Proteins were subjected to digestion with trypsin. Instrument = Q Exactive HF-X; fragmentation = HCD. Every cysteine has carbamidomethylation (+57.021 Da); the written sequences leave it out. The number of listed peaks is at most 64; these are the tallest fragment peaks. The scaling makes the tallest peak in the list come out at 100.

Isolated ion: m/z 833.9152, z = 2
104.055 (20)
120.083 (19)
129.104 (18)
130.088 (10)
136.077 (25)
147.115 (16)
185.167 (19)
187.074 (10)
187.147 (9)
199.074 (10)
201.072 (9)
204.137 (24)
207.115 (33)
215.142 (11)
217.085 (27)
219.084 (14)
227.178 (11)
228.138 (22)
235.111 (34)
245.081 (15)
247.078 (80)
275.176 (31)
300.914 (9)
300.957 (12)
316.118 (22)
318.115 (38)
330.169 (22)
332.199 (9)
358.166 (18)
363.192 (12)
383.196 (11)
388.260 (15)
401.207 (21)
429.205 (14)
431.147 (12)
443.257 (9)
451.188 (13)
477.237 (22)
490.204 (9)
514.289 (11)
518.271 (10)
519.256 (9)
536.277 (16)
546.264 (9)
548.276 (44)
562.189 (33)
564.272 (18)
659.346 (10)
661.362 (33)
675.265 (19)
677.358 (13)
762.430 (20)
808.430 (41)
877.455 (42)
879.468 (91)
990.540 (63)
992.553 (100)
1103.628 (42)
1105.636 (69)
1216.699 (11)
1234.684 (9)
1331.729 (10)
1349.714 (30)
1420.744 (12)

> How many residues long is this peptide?
The peptide has 15 residues.

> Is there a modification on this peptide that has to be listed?
Yes, the peptide is modified: deamidation on N4.

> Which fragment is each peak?
y9 (992.553); y8 (879.468); b2 (247.078); y10 (1105.636); y5 (548.276); y7 (808.430); b3 (318.115); b5 (562.189); y6 (661.362); y12 (1349.714); int(SE) (217.085); int(AN[Deamidated]E) (316.118); y4 (477.237); immonium M (104.055); immonium F (120.083); y1-18 (129.104); int(N[Deamidated]EI) (358.166); y1 (147.115); int(N[Deamidated]E) (245.081); int(AN[Deamidated]EI) (429.205); a2 (219.084); y3 (363.192); int(DAN[Deamidated]E) (431.147); y13 (1420.744); int(II) (227.178); int(DA) (187.074); y1-17 (130.088); int(SE-18) (199.074); y11 (1234.684); int(IAF) (332.199)

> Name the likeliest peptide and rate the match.
MDAN[Deamidated]EIIAFIANSEK
Confidence: confident

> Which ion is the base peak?
That's y9 at m/z 992.553, in other words the last 9 residues (IAFIANSEK), charge 1+.

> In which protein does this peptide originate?
2,3,4,5-tetrahydropyridine-2,6-dicarboxylate N-acetyltransferase (dapD, A0A2R8A1P9, Carnobacterium divergens), residues 1 to 15.